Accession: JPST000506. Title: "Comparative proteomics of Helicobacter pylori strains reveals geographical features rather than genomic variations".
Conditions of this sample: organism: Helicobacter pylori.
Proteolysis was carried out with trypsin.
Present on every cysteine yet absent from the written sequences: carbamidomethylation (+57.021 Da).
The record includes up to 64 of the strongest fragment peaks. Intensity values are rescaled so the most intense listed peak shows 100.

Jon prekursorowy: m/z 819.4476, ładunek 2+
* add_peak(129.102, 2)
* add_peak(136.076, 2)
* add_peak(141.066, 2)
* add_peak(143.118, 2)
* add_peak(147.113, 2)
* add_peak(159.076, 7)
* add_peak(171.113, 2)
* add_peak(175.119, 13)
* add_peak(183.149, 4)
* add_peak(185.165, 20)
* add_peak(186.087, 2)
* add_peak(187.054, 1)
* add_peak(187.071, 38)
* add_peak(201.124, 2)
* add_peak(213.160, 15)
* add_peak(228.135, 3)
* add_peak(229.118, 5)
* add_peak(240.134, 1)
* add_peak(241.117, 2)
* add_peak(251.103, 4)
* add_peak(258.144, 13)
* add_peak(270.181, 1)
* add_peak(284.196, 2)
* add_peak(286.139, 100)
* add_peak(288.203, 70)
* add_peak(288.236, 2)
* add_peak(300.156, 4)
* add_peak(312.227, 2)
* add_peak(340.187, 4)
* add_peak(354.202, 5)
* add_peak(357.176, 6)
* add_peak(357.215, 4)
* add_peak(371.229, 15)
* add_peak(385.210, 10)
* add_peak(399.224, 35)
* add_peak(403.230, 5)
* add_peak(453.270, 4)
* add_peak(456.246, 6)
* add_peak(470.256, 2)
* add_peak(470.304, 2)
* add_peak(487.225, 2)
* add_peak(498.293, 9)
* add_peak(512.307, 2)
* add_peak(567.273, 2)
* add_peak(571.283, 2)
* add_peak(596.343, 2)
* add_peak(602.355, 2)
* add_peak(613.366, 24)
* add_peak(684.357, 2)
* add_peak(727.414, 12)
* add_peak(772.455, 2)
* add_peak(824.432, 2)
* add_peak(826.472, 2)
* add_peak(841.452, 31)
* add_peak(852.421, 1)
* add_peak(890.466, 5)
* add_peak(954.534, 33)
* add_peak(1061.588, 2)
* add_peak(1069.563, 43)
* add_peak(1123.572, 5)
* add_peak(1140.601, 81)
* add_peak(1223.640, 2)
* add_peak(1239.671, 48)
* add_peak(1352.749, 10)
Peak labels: {"y1 +R": 175.12, "y2 +L": 288.20, "y3 +D": 403.23, "y5 +PL": 613.37, "y6 +N": 727.41, "y7 +N": 841.45, "y8 +I": 954.53, "y9 +D": 1069.56, "y10 +A": 1140.60, "y11 +V": 1239.67, "y12 +I": 1352.75, "b2 +GE": 187.07, "b3 +V": 286.14, "b4 +I": 399.22, "b5 +V": 498.29, "b7 +AD": 684.36, "y5-NH3": 596.34, "y7-NH3": 824.43, "y10-NH3": 1123.57, "a2": 159.08, "a3": 258.14, "a4": 371.23, "a5": 470.30, "internal-VA-CO": 143.12, "internal-VA": 171.11, "internal-VI-CO": 185.17, "internal-EV-CO": 201.12, "internal-VI": 213.16, "internal-IN": 228.14, "internal-EV": 229.12, "internal-IVA": 284.20, "internal-ADI": 300.16, "internal-VIV": 312.23}
Match: GEVIVADINNPLDLR
ID confidence: 99%
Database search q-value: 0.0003
Order not fixed by the main ion series: G1-E2, P11-L12